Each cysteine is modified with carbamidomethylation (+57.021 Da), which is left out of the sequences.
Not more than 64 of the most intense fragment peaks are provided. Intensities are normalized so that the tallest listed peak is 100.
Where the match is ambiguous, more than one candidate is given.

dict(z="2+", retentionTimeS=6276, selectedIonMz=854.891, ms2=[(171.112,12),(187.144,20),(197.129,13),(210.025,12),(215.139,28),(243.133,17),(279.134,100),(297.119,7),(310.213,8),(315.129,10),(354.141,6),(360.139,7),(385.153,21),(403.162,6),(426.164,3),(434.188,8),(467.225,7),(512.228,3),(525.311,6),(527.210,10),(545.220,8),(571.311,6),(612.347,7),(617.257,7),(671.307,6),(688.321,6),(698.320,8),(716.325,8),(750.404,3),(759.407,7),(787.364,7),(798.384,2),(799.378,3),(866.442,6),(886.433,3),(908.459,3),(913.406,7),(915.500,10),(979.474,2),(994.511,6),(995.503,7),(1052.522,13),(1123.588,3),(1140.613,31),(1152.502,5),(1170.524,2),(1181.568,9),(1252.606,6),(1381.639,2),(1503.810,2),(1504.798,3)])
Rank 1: GLEMDAVAVTEEGQPY
Confidence in the match: 0.90
Share of listed intensity explained: 34%; Bonds covered: 6 of 15; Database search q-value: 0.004; Protein: Hemopexin (hpxa, A0A1S3PQV6); Organism: Salmo salar; Neutral mass: 1707.767 Da; Order not shown by the fragments: G1-L2, E3-A6, T10-Q14, P15-Y16
Peak assignments: 279.134: y2+, 171.112: b2+, 315.129: internal EGQ, 716.325: b7+, 698.320: b7-H2O+, 617.257: b6+, 360.139: internal TEE, 297.119: internal EGQ-H2O, 787.364: b8+, 886.433: b9+

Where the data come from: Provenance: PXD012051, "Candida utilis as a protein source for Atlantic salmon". Taxonomy: Salmo salar. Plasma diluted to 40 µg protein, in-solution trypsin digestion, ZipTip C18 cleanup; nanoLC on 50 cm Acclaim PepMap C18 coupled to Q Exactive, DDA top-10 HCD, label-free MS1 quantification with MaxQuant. Experimental condition: material: blood plasma. Digestion protease: trypsin. The instrument was Q Exactive.